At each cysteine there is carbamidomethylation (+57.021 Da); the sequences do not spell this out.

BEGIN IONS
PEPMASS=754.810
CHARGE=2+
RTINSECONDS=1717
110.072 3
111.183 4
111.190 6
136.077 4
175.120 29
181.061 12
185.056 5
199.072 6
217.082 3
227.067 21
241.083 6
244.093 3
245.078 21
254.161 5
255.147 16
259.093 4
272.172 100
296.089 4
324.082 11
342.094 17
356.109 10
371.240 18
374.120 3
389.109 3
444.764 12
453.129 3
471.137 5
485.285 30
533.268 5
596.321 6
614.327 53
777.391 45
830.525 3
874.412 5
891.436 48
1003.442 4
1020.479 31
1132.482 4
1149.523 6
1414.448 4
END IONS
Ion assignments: y1 +R at 175.120, y2 +P at 272.172, y3 +V at 371.240, y4 +N at 485.285, y5 +E at 614.327, y6 +Y at 777.391, y7 +N at 891.436, y8 +E at 1020.479, y9 +E at 1149.523, b2 +ED at 245.078, y2-H2O at 254.161, y2-NH3 at 255.147, y5-H2O at 596.321, y7-NH3 at 874.412, b2-H2O at 227.067, b3-H2O at 342.094, b4-H2O at 471.137, a2 at 217.082, int EE-H2O at 241.083, int EN at 244.093, int EE at 259.093, int DEE-H2O at 356.109, int DEE at 374.120, Y immonium at 136.077
Peptide: EDDEENYENVPR
Certainty: 0.99
Theoretical neutral mass: 1507.6063 Da | Explained intensity: 85% | Bonds covered: 10 of 11 | Organism: Homo sapiens | Residues the ladder does not order: E1-D2

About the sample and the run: Source organism: Homo sapiens. Acquired with HCD fragmentation.